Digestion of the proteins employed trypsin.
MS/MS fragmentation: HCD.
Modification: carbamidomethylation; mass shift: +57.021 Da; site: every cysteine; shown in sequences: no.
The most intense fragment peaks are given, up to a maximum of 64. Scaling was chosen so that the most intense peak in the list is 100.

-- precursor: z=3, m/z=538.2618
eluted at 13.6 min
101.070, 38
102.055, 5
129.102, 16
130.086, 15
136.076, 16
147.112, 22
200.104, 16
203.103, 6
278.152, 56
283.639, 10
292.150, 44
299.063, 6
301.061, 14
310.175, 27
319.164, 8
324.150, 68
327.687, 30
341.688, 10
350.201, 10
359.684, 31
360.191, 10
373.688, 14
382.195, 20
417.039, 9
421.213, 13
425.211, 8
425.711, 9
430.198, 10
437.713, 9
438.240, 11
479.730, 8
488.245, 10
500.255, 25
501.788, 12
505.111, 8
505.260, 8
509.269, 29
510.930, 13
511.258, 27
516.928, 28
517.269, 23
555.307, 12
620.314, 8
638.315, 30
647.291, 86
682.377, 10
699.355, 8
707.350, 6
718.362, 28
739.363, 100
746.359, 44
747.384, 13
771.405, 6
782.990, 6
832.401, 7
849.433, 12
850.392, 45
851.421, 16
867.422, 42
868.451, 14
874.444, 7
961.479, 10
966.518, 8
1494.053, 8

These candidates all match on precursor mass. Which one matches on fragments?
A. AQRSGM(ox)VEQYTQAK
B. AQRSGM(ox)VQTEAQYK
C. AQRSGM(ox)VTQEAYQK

B
Ion matches (b and y): 9 for A, 16 for B and 13 for C.

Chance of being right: 99%
Assignments:
Q immonium 101.07
E immonium 102.06
y1-H2O 129.10
y1-NH3 130.09
Y immonium 136.08
y1 147.11
b2 200.10
y2 310.18
b6++ 324.15
b7++ 373.69
y3-NH3 421.21
y7-H2O++ 425.21
y7-H2O++ isotope 425.71
b8++ 437.71
y3 438.24
b9-NH3++ 479.73
b9++ 488.25
b5 500.26
y4 509.27
prec-CH4SO+++ 516.93
y5-H2O 620.31
y5 638.32
b6 647.29
y12++ 707.35
a7 718.36
y6 739.36
b7 746.36
y7-NH3 850.39
y7 867.42